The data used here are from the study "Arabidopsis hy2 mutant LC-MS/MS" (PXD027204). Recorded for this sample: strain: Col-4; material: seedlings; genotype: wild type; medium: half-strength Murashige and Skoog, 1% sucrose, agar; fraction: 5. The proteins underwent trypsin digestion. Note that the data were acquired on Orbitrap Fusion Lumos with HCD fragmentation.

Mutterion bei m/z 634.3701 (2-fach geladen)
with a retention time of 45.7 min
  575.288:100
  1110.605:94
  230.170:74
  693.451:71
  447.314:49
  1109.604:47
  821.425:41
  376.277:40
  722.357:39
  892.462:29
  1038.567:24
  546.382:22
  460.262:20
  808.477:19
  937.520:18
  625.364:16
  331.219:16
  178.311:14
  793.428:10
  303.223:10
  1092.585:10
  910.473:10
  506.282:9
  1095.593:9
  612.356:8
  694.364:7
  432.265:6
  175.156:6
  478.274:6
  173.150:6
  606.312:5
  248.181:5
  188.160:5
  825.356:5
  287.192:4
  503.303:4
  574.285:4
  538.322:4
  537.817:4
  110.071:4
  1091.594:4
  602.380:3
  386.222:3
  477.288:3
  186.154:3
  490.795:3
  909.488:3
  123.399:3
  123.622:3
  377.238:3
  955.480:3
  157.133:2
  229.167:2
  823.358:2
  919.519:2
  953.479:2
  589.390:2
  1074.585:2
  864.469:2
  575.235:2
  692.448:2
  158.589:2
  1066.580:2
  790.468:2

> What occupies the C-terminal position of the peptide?
K = lysine.

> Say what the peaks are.
376.277 [y1 +K[TMT6plex]]; 447.314 [y2 +A]; 546.382 [y3 +V]; 693.451 [y4 +F]; 808.477 [y5 +D]; 937.520 [y6 +E]; 331.219 [b1 +[TMT6plex]-T]; 460.262 [b2 +E]; 575.288 [b3 +D]; 722.357 [b4 +F]; 821.425 [b5 +V]; 892.462 [b6 +A]; 790.468 [y5-H2O]; 303.223 [a1]; 432.265 [a2]; 694.364 [a4]; 793.428 [a5]; 864.469 [a6]; 625.364 [parent-H2O++]; 230.170 [whole tag]

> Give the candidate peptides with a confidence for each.
[TMT6plex]-TEDFVAK[TMT6plex] (0.99)

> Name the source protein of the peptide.
Aspergillus nuclease S1 (AT9943_LOCUS16265, A0A7G2EZ87), residues 160 to 166; number of other genes with the same peptide: 2.